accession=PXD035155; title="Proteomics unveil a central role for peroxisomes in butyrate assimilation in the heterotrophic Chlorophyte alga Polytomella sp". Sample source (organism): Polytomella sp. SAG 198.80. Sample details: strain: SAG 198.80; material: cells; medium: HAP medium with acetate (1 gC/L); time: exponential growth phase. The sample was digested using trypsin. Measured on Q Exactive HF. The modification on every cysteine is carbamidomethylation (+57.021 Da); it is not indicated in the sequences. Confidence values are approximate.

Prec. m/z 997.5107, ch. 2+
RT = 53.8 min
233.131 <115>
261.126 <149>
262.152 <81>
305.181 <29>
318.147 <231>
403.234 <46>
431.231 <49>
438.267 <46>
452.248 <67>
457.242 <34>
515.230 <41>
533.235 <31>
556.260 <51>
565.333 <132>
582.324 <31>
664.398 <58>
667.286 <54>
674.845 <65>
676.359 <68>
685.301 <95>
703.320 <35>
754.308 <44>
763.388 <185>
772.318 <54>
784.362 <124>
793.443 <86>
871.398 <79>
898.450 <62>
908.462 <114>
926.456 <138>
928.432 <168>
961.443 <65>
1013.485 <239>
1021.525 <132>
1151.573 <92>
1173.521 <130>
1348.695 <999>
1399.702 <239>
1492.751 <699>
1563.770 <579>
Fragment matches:
305.181: y(3)+ +SAK
452.248: y(4)+ +F
565.333: y(5)+ +L
664.398: y(6)+ +V
793.443: y(7)+ +E
908.462: y(8)+ +D
1348.695: y(12)+
674.845: y(12)++
1492.751: y(14)+ +GS
1563.770: y(15)+ +A
261.126: b(2)+ +M[Oxidation]I
318.147: b(3)+ +G
431.231: b(4)+ +L
438.267: b(5)-CH4SO+
582.324: b(7)-CH4SO+
233.131: a(2)+
403.234: a(4)+
556.260: internal PTELD
685.301: internal PTELDE
Ranking:
- M[Oxidation]IGLAGSPTELDEVLFSAK: 0.99
Modifications: oxidation on M1
Formula: C88H144N20O30S